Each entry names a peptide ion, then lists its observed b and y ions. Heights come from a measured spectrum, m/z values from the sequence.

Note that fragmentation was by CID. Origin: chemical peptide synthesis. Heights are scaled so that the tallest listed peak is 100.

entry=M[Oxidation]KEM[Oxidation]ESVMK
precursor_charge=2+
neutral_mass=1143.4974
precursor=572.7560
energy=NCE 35
• 276.138 <45> = b2+
• 278.153 <27> = y2+
• 297.152 <4> = y5++
• 341.133 <12> = b5++
• 370.669 <6> = y6++
• 377.222 <21> = y3+
• 384.649 <15> = b6++
• 405.180 <35> = b3+
• 434.183 <4> = b7++
• 464.254 <50> = y4+
• 499.238 <47> = y8++
• 552.216 <13> = b4+
• 593.296 <8> = y5+
• 681.258 <17> = b5+
• 740.332 <62> = y6+
• 768.290 <10> = b6+
• 867.359 <60> = b7+
• 869.374 <100> = y7+
• 997.469 <15> = y8+
• 998.399 <83> = b8+
$$$$

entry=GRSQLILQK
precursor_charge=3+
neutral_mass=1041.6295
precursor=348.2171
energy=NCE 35
• 138.089 <1> = y2++
• 147.113 <5> = y1+
• 194.631 <6> = y3++
• 214.130 <2> = b2+
• 215.114 <3> = b4++
• 251.173 <17> = y4++
• 271.656 <31> = b5++
• 275.171 <5> = y2+
• 301.162 <1> = b3+
• 307.715 <5> = y5++
• 328.198 <100> = b6++
• 384.740 <9> = b7++
• 388.255 <92> = y3+
• 415.261 <6> = y7++
• 429.220 <11> = b4+
• 448.769 <7> = b8++
• 493.311 <11> = y8++
• 501.340 <34> = y4+
• 542.305 <19> = b5+
• 614.424 <3> = y5+
• 655.389 <1> = b6+
• 742.482 <1> = y6+
• 768.473 <1> = b7+
$$$$

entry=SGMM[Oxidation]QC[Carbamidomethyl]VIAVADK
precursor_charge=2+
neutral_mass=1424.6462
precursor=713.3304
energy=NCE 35
• 262.140 <14> = y2+
• 276.101 <7> = b3+
• 333.177 <83> = y3+
• 358.221 <1> = y7++
• 423.137 <20> = b4+
• 432.245 <28> = y4+
• 438.236 <1> = y8++
• 502.266 <1> = y9++
• 503.282 <67> = y5+
• 551.195 <11> = b5+
• 575.783 <58> = y10++
• 616.366 <36> = y6+
• 641.304 <45> = y11++
• 669.814 <9> = y12++
• 715.435 <3> = y7+
• 810.294 <19> = b7+
• 875.466 <42> = y8+
• 923.378 <45> = b8+
• 994.415 <30> = b9+
• 1003.524 <53> = y9+
• 1093.484 <100> = b10+
• 1150.559 <9> = y10+
• 1164.521 <18> = b11+
• 1279.548 <9> = b12+
• 1281.600 <1> = y11+
$$$$

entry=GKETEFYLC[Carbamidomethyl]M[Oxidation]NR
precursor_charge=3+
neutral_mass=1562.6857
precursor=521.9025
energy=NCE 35
• 158.087 <1> = b3++
• 175.119 <1> = y1+
• 186.124 <9> = b2+
• 218.602 <1> = y3++
• 273.132 <1> = b5++
• 289.162 <9> = y2+
• 298.618 <17> = y4++
• 315.166 <1> = b3+
• 346.666 <6> = b6++
• 416.214 <4> = b4+
• 436.197 <19> = y3+
• 484.740 <1> = b8++
• 510.225 <18> = y7++
• 545.257 <11> = b5+
• 564.755 <15> = b9++
• 574.747 <4> = y8++
• 596.228 <100> = y4+
• 625.271 <3> = y9++
• 638.273 <8> = b10++
• 689.792 <3> = y10++
• 692.325 <23> = b6+
• 695.294 <5> = b11++
• 709.312 <39> = y5+
• 753.839 <1> = y11++
• 855.388 <27> = b7+
• 872.375 <4> = y6+
• 968.472 <8> = b8+
• 1019.444 <1> = y7+
• 1128.503 <1> = b9+
• 1148.486 <1> = y8+
$$$$

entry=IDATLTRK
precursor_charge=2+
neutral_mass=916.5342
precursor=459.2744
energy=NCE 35
• 147.113 <1> = y1+
• 229.118 <18> = b2+
• 259.176 <2> = y4++
• 300.155 <6> = b3+
• 303.214 <3> = y2+
• 309.700 <4> = y5++
• 345.219 <100> = y6++
• 386.222 <2> = b7++
• 401.203 <4> = b4+
• 402.732 <31> = y7++
• 404.262 <17> = y3+
• 514.287 <1> = b5+
• 517.346 <25> = y4+
• 615.335 <1> = b6+
• 618.393 <21> = y5+
• 689.430 <29> = y6+
• 771.436 <7> = b7+
• 804.457 <11> = y7+
$$$$

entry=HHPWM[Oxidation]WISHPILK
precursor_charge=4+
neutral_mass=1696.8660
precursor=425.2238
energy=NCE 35
• 124.731 <1> = b3+++
• 138.066 <1> = b2++
• 147.113 <6> = y1+
• 186.757 <2> = b4+++
• 187.144 <2> = y3++
• 203.136 <1> = y5+++
• 232.146 <1> = y6+++
• 235.670 <18> = y4++
• 235.769 <18> = b5+++
• 260.197 <5> = y2+
• 269.841 <11> = y7+++
• 275.125 <30> = b2+
• 279.632 <20> = b4++
• 304.200 <3> = y5++
• 331.868 <2> = y8+++
• 335.490 <1> = b7+++
• 347.716 <8> = y6++
• 353.150 <26> = b5++
• 364.501 <2> = b8+++
• 380.879 <4> = y9+++
• 404.258 <13> = y7++
• 410.187 <26> = b9+++
• 442.906 <3> = y10+++
• 446.190 <4> = b6++
• 470.334 <16> = y4+
• 475.257 <100> = y11+++
• 480.233 <8> = b11+++
• 497.298 <24> = y8++
• 520.943 <3> = y12+++
• 546.248 <2> = b8++
• 558.257 <5> = b4+
• 570.815 <22> = y9++
• 607.393 <8> = y5+
• 614.777 <4> = b9++
• 663.303 <2> = b10++
• 663.855 <2> = y10++
• 694.425 <11> = y6+
• 705.293 <3> = b5+
• 712.381 <2> = y11++
• 719.846 <5> = b11++
• 807.509 <1> = y7+
• 891.372 <1> = b6+
• 1004.456 <1> = b7+
• 1091.488 <1> = b8+
• 1228.547 <1> = b9+
$$$$